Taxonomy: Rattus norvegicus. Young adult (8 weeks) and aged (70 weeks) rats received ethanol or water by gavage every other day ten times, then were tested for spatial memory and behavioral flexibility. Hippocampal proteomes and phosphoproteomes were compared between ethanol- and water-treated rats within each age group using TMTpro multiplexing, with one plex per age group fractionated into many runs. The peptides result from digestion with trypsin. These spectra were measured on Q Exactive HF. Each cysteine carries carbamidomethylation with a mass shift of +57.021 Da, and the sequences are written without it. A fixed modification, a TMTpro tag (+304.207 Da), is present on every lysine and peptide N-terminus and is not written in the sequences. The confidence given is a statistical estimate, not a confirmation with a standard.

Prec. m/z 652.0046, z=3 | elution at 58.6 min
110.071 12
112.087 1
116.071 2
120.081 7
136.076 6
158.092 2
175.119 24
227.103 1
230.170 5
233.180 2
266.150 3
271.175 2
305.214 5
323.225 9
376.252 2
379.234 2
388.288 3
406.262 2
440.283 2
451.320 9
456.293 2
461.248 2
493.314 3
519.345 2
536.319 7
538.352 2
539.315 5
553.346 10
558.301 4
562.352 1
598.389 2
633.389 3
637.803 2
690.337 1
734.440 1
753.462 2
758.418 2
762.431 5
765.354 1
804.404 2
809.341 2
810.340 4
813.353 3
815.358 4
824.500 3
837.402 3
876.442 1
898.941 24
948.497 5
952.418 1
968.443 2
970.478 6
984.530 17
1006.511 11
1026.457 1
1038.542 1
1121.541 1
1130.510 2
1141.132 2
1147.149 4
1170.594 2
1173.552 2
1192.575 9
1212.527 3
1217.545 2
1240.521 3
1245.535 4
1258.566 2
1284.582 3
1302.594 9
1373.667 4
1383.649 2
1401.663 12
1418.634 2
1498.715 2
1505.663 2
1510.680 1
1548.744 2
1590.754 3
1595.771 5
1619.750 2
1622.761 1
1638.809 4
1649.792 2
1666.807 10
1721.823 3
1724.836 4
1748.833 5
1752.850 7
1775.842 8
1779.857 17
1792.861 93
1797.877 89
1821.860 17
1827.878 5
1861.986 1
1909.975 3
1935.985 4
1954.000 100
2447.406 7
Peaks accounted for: 175.12 y1, 456.29 y4, 553.35 y5, 753.46 y7, 824.50 y8, 984.53 y9, 1121.54 y10, 1192.58 y11, 1548.74 y14, 406.26 b1, 519.35 b2, 633.39 b3, 762.43 b4, 970.48 b6, 1130.51 b7, 1302.59 b9, 1401.66 b10, 1498.72 b11, 1595.77 b12, 1666.81 b13, 158.09 y1-NH3, 271.18 y2-NH3, 536.32 y5-NH3, 1418.63 y13-NH3, 1284.58 b9-H2O, 1383.65 b10-H2O, 1649.79 b13-NH3, 734.44 a4, 1373.67 a10, 1638.81 a13, 1954.00 precursor, 266.15 PPA internal, 379.23 PPAI internal, 112.09 immonium R-NH3, 305.21 tag ion
Suggested sequence: TLNEADCATVPPAIR with a sodium ion in place of a proton (+21.982 Da) (unlocalised)
Match confidence: 0.90
Next best: none in contention
Source protein: Succinate dehydrogenase [ubiquinone] flavoprotein subunit, mitochondrial (Sdha, Q920L2); Species: Rattus norvegicus